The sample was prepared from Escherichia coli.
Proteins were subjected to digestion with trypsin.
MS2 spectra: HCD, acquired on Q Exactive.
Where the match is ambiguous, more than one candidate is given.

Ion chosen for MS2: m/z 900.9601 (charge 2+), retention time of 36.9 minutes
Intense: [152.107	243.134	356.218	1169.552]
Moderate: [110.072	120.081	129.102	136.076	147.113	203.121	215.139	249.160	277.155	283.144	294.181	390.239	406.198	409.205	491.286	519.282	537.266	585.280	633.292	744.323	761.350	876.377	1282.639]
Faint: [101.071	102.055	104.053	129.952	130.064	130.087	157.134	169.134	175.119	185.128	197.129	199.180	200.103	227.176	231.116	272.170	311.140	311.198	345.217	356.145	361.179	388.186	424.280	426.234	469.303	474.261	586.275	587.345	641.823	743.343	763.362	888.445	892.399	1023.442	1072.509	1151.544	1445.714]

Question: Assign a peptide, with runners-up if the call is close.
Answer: LELYLPK(cr)DQPEEMK (prob. 0.99)

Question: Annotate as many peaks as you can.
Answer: 101.071 -> Imm-Q; 102.055 -> Imm-E; 104.053 -> Imm-M; 129.102 -> y1-H2O+; 130.087 -> y1-NH3+; 136.076 -> Imm-Y; 147.113 -> y1+; 215.139 -> a2+; 243.134 -> b2+; 249.160 -> int. LY-CO; 277.155 -> int. LY; 294.181 -> int. PK(cr); 356.145 -> int. PEE; 356.218 -> b3+; 388.186 -> int. ELY-H2O; 390.239 -> int. LYL; 406.198 -> int. ELY; 491.286 -> a4+; 519.282 -> b4+; 537.266 -> int. PK(cr)DQ; 585.280 -> y9++; 633.292 -> y5+; 641.823 -> y10++; 743.343 -> y6-H2O+; 744.323 -> y6-NH3+; 761.350 -> y6+; 763.362 -> int. PK(cr)DQPE; 876.377 -> y7+; 1151.544 -> y9-H2O+; 1169.552 -> y9+; 1282.639 -> y10+

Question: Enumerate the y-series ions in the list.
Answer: y1, y5, y6, y7, y9 and y10.